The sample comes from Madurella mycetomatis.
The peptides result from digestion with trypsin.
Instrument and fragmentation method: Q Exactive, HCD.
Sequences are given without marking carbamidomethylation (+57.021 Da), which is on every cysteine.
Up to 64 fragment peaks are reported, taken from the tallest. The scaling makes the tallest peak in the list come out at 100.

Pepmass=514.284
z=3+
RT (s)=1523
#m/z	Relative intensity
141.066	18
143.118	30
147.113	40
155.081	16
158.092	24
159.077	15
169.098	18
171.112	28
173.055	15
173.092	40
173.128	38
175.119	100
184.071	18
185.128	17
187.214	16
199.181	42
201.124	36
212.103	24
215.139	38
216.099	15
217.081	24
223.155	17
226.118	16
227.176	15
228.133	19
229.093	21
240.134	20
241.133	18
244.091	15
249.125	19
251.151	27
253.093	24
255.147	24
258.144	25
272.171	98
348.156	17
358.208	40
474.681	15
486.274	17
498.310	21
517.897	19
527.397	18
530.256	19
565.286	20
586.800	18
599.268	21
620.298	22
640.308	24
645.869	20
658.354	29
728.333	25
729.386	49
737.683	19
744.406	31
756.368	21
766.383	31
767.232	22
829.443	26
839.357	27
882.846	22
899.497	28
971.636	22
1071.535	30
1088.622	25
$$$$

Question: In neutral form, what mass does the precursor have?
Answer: The calculation (m/z − 1.00728) × 3 returns 1539.830 Da.

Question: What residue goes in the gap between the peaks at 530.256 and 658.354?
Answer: Gap: 128.098 | Match: lysine (K) | Residue mass: 128.095

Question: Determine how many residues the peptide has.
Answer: It contains 15 residues.

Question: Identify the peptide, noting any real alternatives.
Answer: ILAATGDGLAKEEPR, probability 0.99

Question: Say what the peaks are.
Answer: y1-NH3+ at 158.09 | y1+ at 175.12 | a2+ at 199.18 | b2+ at 227.18 | y2-NH3+ at 255.15 | y2+ at 272.17 | y4+ at 530.26 | y11++ at 586.80 | y5+ at 658.35 | y6+ at 729.39 | y8+ at 899.50 | y10+ at 1071.54

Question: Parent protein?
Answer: Swiss Army Knife RNA repair protein HAD domain-containing protein (MMYC01_203989, A0A175W4T5), residues 89 to 103.

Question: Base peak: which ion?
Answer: The peak at m/z 175.119 is the ion y1+, which here means the last residue (R), charge 1+.

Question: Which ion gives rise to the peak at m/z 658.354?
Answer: m/z 658.354 is assigned as y5+, that is, the last 5 residues (KEEPR), charge 1+.